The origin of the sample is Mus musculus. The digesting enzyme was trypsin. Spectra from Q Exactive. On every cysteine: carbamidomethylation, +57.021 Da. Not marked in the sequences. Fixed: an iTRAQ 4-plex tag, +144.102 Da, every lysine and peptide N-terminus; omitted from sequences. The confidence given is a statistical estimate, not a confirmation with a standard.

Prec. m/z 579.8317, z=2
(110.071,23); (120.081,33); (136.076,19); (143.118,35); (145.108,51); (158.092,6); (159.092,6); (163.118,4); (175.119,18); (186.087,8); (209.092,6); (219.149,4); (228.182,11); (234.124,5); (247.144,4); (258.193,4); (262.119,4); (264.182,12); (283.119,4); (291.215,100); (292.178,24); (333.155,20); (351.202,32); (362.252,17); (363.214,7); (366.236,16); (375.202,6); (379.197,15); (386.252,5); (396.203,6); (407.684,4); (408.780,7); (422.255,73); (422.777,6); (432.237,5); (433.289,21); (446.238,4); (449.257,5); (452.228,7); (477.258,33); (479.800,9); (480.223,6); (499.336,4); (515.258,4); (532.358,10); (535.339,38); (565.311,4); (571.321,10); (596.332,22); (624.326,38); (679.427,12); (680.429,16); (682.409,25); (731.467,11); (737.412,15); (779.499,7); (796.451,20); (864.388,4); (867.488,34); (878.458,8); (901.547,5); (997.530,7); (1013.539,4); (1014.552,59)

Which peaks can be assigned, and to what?
y1 (291.215), y2 (422.255), tag ion (145.108), y3 (535.339), b4 (624.326), y6 (867.488), b3 (477.258), immonium F (120.081), y4 (682.409), b1 (292.178), a4 (596.332), internal-ANF (333.155), y5 (796.451), b5 (737.412), a1 (264.182), prec-NH3++ (571.321), internal-AN (186.087), b2 (363.214), internal-AN-CO (158.092), internal-NFL (375.202), internal-NF-CO (234.124), internal-ANFL (446.238), internal-NF (262.119)

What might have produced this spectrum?
FANFLMK
Match probability: 0.99

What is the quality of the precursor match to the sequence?
Calc. m/z 579.8328, error -1.9 ppm.

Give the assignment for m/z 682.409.
m/z 682.409 is due to y4, that is, the last 4 residues (FLMK), charge 1+.

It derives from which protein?
Cilia- and flagella-associated protein 44 (Cfap44, E9Q5M6), residues 1470 to 1476.

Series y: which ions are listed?
y1, y2, y3, y4, y5 and y6.